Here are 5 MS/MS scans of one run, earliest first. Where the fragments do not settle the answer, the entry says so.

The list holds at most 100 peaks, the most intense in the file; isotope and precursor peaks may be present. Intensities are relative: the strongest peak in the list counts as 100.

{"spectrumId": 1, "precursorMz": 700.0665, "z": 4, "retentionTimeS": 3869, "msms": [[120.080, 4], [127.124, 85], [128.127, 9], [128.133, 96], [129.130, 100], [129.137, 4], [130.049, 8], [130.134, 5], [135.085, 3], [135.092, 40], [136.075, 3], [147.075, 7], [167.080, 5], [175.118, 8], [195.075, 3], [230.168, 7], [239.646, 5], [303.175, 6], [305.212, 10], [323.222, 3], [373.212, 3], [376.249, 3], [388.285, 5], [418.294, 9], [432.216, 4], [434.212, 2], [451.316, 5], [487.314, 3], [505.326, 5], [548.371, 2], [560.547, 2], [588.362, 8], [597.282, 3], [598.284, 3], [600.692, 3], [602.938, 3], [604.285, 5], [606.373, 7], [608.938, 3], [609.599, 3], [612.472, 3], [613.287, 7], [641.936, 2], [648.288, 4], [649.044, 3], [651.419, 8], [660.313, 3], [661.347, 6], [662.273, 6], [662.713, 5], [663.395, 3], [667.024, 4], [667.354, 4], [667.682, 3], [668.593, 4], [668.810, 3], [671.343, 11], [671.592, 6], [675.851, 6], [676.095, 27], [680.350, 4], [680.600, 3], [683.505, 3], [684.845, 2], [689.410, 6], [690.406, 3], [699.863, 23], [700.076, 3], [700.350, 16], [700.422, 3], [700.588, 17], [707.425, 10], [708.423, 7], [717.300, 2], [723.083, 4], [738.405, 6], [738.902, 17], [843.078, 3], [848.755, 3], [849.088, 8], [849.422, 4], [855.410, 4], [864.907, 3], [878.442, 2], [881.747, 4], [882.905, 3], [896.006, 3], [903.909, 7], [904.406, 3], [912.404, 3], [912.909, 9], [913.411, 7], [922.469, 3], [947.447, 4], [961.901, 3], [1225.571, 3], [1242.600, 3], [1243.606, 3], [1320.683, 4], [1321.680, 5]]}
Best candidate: [TMTpro]-LSTTPS[Phospho]PTS[Phospho]SLHEDGVEDFRR isolated at M+2
Conf.: 0.30
Other candidates: [TMTpro]-LSTTPS[Phospho]PTSS[Phospho]LHEDGVEDFRR isolated at M+2 [0.30]; [TMTpro]-LSTTPS[Phospho]PT[Phospho]SSLHEDGVEDFRR isolated at M+2 [0.15]; [TMTpro]-LSTTPSPTS[Phospho]S[Phospho]LHEDGVEDFRR isolated at M+2 [0.05]
The site of the modification is ambiguous.
Peak assignments (top candidate):
m/z 129.130: reporter
m/z 128.133: reporter
m/z 127.124: reporter
m/z 707.425: b4
m/z 305.212: cleaved tag
m/z 128.127: reporter
m/z 418.294: b1
m/z 175.118: y1
m/z 588.362: b3-H2O
m/z 606.373: b3
m/z 708.423: b4 iso1
m/z 689.410: b4-H2O
m/z 505.326: b2
m/z 130.134: reporter
m/z 239.646: y3²⁺
m/z 120.080: imm F
m/z 129.137: reporter
m/z 608.938: y15³⁺
m/z 487.314: b2-H2O
m/z 878.442: y7

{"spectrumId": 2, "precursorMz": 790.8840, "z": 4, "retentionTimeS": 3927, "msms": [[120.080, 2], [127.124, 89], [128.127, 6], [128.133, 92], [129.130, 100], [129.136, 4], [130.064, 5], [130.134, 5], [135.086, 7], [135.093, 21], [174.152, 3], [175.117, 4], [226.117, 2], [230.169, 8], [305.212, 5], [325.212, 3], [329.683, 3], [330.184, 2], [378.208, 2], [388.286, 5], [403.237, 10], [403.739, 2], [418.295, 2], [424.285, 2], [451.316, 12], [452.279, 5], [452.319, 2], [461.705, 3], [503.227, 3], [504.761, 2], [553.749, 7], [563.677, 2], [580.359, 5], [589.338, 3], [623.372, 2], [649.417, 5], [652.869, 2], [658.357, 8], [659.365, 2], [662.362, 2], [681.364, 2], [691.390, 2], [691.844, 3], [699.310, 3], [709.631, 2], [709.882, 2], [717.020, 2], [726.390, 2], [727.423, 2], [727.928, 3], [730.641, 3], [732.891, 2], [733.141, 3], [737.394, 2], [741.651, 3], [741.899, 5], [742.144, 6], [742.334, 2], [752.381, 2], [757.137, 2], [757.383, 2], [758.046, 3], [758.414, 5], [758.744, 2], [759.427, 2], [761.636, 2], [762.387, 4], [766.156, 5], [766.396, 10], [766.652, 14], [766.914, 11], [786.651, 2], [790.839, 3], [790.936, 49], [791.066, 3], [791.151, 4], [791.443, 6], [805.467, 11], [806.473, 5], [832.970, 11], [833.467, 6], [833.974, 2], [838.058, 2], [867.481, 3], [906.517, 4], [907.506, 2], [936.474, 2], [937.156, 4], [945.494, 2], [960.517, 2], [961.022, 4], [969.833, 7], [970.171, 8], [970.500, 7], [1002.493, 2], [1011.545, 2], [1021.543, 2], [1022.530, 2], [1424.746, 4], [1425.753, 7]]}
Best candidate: [TMTpro]-FHS[Phospho]PSTTWS[Phospho]PNK[TMTpro]DTPQEK[TMTpro] isolated at M+1
Conf.: 0.90
Other candidates: [TMTpro]-FHS[Phospho]PS[Phospho]TTWSPNK[TMTpro]DTPQEK[TMTpro] isolated at M+1 [0.05]
The site of the modification is ambiguous.
Modified residues: a TMTpro tag on the N-terminus, phosphorylation on S3, phosphorylation on S9, a TMTpro tag on K12 and a TMTpro tag on K18; Molecular formula: C116[13C]21H212N28[15N]6O46P2
Peak assignments (top candidate):
m/z 129.130: reporter
m/z 128.133: reporter
m/z 127.124: reporter
m/z 451.316: y1
m/z 832.970: y9²⁺
m/z 805.467: y4
m/z 403.237: y4²⁺
m/z 658.357: b3-H3PO4
m/z 128.127: reporter
m/z 833.467: y9²⁺ iso1
m/z 130.134: reporter
m/z 305.212: cleaved tag
m/z 452.279: b1
m/z 580.359: y2
m/z 806.473: y4 iso1
m/z 906.517: y5
m/z 961.022: y11-H3PO4²⁺ iso1
m/z 129.136: reporter
m/z 589.338: b2
m/z 699.310: b9-H3PO4²⁺
m/z 867.481: y10-H3PO4²⁺
m/z 461.705: b5-H2O²⁺
m/z 329.683: b3-H3PO4²⁺
m/z 727.928: y7²⁺ iso1
m/z 403.739: y4²⁺ iso1
m/z 1021.543: y6
m/z 727.423: y7²⁺
m/z 659.365: b3-H3PO4 iso1
m/z 833.974: y9²⁺ iso2
m/z 120.080: imm F
m/z 424.285: a1
m/z 452.319: y1 iso1
m/z 330.184: b3-H3PO4²⁺ iso1
m/z 960.517: y11-H3PO4²⁺
m/z 691.390: y3-NH3
m/z 759.427: PNK[TMTpro]D internal
m/z 378.208: b4-H3PO4²⁺

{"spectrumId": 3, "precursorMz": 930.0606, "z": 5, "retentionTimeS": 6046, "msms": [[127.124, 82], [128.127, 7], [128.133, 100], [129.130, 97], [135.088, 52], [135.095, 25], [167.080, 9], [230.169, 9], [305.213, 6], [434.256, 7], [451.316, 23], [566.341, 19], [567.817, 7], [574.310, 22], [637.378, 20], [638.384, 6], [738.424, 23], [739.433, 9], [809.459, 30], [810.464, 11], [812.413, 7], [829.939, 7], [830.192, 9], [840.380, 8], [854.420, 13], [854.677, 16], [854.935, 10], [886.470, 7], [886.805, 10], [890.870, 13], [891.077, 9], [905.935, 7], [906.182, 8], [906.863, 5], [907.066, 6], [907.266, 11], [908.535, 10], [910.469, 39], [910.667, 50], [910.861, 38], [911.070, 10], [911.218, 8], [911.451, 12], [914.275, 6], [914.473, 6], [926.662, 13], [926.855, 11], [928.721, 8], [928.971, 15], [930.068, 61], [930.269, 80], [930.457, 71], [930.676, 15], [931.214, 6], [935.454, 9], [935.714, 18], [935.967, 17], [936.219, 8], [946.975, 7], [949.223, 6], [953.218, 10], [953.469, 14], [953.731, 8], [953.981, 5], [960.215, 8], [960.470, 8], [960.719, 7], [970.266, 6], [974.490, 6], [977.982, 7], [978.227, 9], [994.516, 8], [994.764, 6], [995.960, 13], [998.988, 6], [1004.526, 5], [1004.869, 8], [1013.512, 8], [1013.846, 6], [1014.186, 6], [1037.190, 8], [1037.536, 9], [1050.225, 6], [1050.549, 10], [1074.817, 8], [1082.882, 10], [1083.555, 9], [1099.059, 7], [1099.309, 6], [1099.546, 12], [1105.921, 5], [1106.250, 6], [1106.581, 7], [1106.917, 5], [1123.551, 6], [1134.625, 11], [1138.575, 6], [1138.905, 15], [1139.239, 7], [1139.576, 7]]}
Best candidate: [TMTpro]-EAS[Phospho]PAPLAQGEPGREDLPTRLPALGEAHVS[Phospho]PEVATADK[TMTpro] isolated at M+1
Conf.: 0.80
Other candidates: [TMTpro]-EAS[Phospho]PAPLAQGEPGREDLPT[Phospho]RLPALGEAHVSPEVATADK[TMTpro] isolated at M+1 [0.10]
The site of the modification is ambiguous.
Peak assignments (top candidate):
m/z 128.133: reporter
m/z 129.130: reporter
m/z 127.124: reporter
m/z 809.459: y5
m/z 738.424: y4
m/z 451.316: y1
m/z 574.310: b3-H3PO4
m/z 637.378: y3
m/z 566.341: y2
m/z 810.464: y5 iso1
m/z 1134.625: y8
m/z 908.535: y6
m/z 739.433: y4 iso1
m/z 840.380: b5
m/z 434.256: b1
m/z 567.817: y8²⁺
m/z 128.127: reporter
m/z 305.213: cleaved tag
m/z 638.384: y3 iso1

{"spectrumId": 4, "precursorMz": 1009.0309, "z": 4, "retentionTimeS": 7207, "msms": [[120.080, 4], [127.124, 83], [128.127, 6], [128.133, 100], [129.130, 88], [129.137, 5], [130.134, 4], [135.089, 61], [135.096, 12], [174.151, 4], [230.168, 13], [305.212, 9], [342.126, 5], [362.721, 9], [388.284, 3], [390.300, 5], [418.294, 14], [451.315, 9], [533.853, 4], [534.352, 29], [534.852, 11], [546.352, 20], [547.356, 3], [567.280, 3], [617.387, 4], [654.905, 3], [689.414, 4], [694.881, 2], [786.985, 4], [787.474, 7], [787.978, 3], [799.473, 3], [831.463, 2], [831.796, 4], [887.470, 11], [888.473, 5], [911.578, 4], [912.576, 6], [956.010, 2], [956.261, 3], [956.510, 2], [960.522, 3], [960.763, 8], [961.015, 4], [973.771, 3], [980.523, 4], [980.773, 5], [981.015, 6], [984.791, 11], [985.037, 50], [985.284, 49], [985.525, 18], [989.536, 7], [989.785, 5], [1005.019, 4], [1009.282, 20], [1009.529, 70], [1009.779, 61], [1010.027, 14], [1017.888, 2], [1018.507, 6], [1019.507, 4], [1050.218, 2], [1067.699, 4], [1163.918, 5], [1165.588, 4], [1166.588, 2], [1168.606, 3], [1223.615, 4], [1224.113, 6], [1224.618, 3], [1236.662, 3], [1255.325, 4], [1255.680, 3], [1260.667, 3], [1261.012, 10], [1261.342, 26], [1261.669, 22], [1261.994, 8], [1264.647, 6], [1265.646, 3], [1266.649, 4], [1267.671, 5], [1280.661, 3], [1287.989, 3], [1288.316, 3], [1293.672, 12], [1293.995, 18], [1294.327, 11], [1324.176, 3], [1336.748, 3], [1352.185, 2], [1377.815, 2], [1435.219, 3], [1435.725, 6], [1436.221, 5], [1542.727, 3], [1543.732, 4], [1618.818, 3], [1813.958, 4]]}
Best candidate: [TMTpro]-IQPEDMFVC[Carbamidomethyl]DINEK[TMTpro]DISGPS[Phospho]PSK[TMTpro]K[TMTpro] isolated at M+2
Conf.: 0.95
Modified residues: a TMTpro tag on the N-terminus, carbamidomethylation on C9, a TMTpro tag on K14, phosphorylation on S20, a TMTpro tag on K23 and a TMTpro tag on K24; Molecular formula: C149[13C]28H289N34[15N]8O56PS2
Peak assignments:
m/z 128.133: reporter
m/z 129.130: reporter
m/z 127.124: reporter
m/z 534.352: y4²⁺
m/z 546.352: b2
m/z 418.294: b1
m/z 887.470: b5
m/z 534.852: y4²⁺ iso1
m/z 451.315: y1
m/z 305.212: cleaved tag
m/z 1018.507: b6
m/z 128.127: reporter
m/z 1264.647: b8
m/z 342.126: PED internal
m/z 888.473: b5 iso1
m/z 129.137: reporter
m/z 390.300: a1
m/z 617.387: y6-H3PO4²⁺
m/z 120.080: imm F
m/z 831.796: y14³⁺ iso1
m/z 1165.588: b7
m/z 130.134: reporter
m/z 1067.699: y4
m/z 1019.507: b6 iso1
m/z 1266.649: b8 iso2
m/z 689.414: y8-H3PO4²⁺
m/z 1265.646: b8 iso1
m/z 547.356: b2 iso1
m/z 1377.815: y8-H3PO4
m/z 1166.588: b7 iso1
m/z 831.463: y14³⁺
m/z 694.881: y7²⁺

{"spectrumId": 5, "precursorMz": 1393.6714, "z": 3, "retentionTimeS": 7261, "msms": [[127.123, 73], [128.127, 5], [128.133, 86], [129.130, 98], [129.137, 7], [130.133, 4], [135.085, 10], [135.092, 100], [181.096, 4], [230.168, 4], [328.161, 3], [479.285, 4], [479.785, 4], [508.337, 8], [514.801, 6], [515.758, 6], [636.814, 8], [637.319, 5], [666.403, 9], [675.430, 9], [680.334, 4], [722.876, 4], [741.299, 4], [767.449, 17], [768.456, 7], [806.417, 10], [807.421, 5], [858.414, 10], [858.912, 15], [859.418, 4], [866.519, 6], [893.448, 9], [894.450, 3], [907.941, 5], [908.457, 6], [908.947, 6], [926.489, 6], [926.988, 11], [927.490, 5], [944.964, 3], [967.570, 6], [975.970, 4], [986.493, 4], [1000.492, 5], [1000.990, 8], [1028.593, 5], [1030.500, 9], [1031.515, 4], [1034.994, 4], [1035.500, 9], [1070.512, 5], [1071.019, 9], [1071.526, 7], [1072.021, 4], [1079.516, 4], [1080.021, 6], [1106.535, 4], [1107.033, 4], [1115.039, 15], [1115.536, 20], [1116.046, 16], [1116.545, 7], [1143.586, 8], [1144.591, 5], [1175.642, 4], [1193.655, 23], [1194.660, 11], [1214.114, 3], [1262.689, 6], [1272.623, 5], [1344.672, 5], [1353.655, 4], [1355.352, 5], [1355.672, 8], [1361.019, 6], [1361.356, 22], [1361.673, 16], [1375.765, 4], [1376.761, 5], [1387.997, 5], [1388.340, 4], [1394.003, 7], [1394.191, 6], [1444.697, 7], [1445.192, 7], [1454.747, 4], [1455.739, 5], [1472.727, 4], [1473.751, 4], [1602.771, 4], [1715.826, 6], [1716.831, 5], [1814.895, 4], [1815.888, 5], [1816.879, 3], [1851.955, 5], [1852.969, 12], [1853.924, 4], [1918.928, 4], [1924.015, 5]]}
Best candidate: [TMTpro]-GISEDSHLESLQDVGQSAAPTFMIS[Phospho]PETVTGTGK[TMTpro] isolated at M+1
Conf.: 0.98
Modified residues: a TMTpro tag on the N-terminus, phosphorylation on S25 and a TMTpro tag on K34; Molecular formula: C164[13C]14H288N41[15N]4O65PS
Peak assignments:
m/z 129.130: reporter
m/z 128.133: reporter
m/z 127.123: reporter
m/z 1193.655: y9
m/z 1115.536: b19²⁺ iso1
m/z 767.449: y5
m/z 1116.046: b19²⁺ iso2
m/z 858.912: b13²⁺ iso1
m/z 1115.039: b19²⁺
m/z 1852.969: y15-H3PO4 iso1
m/z 1194.660: y9 iso1
m/z 926.988: y15-H3PO4²⁺ iso1
m/z 806.417: b5
m/z 858.414: b13²⁺
m/z 893.448: b6
m/z 1035.500: b17-NH3²⁺
m/z 1071.019: b18-NH3²⁺
m/z 666.403: y4
m/z 1030.500: b7
m/z 508.337: y2
m/z 1000.990: b16²⁺ iso1
m/z 1143.586: b8
m/z 636.814: b9²⁺
m/z 1445.192: y25-H2O²⁺ iso1
m/z 768.456: y5 iso1
m/z 1071.526: b18-NH3²⁺ iso1
m/z 1444.697: y25-H2O²⁺
m/z 1116.545: b19²⁺ iso3
m/z 129.137: reporter
m/z 866.519: y6
m/z 1262.689: y10-H3PO4
m/z 926.489: y15-H3PO4²⁺
m/z 1715.826: b13
m/z 1080.021: b18²⁺ iso1
m/z 515.758: b7²⁺
m/z 967.570: y7
m/z 128.127: reporter
m/z 1070.512: b18-H2O²⁺
m/z 1000.492: b16²⁺
m/z 1851.955: y15-H3PO4
m/z 927.490: y15-H3PO4²⁺ iso2
m/z 1272.623: b9
m/z 637.319: b9²⁺ iso1
m/z 907.941: b14²⁺
m/z 1376.761: y11-H3PO4 iso1
m/z 1144.591: b8 iso1
m/z 1815.888: b14 iso1
m/z 807.421: b5 iso1
m/z 1455.739: y11-H2O
m/z 1716.831: b13 iso1
m/z 859.418: b13²⁺ iso2
m/z 1353.655: y23²⁺
m/z 1473.751: y11
m/z 1472.727: b11
m/z 1175.642: y9-H2O
m/z 680.334: b10²⁺
m/z 1375.765: y11-H3PO4
m/z 1106.535: b19-NH3²⁺
m/z 1079.516: b18²⁺
m/z 1072.021: b18-NH3²⁺ iso2
m/z 1853.924: b15-H2O
m/z 1814.895: b14
m/z 1107.033: b19-NH3²⁺ iso1
m/z 130.133: reporter
m/z 1034.994: b17-H2O²⁺
m/z 1454.747: b11-H2O
m/z 1214.114: b21²⁺
m/z 1816.879: b14 iso2
m/z 894.450: b6 iso1

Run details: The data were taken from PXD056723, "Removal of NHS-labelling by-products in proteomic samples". The study covers Homo sapiens and Bos taurus. Sample conditions: strain: Expi293; material: cell line tryptic peptides; treatment: pooled quench conditions; extract: phosphopeptide enriched (Zr IMAC); pooled channels: Tris, hydroxylamine, methylamine quench. The peptides result from digestion with trypsin. Data were collected with HCD fragmentation on Orbitrap Ascend.